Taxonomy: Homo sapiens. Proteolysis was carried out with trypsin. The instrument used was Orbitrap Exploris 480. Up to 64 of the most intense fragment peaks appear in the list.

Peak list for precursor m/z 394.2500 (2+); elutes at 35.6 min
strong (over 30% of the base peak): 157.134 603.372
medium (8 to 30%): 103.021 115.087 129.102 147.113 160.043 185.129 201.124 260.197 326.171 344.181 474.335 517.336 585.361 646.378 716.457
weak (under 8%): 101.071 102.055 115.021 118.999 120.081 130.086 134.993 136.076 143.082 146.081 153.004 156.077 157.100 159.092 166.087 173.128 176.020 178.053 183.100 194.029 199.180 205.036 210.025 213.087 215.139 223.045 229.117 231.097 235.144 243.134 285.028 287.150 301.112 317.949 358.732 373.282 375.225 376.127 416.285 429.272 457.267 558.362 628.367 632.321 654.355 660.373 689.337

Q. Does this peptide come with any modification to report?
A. No reportable modification.

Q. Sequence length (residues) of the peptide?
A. Peptide length = 7 residues.

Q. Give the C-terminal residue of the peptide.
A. Lysine, written K.

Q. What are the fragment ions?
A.
imm(E) 102.055
y1-H2O 129.102
y1-NH3 130.086
y1 147.113
a2 157.134
b2 185.129
int(ET-H2O) 213.087
int(TL) 215.139
int(ET) 231.097
int(IE) 243.134
y2 260.197
int(IET-H2O) 326.171
int(IET) 344.181
y6++ 358.732
y3 373.282
int(IETL) 457.267
y5-H2O 585.361
y5 603.372
y6 716.457

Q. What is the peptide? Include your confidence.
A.
  AIETLIK - probable, 95%

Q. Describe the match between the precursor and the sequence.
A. Error +0.4 ppm vs. calculated m/z 394.2498.

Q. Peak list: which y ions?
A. y1, y2, y3, y5 and y6.

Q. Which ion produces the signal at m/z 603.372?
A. Ion: y5. m/z: 603.372. Corresponds to the last 5 residues (ETLIK), charge 1+.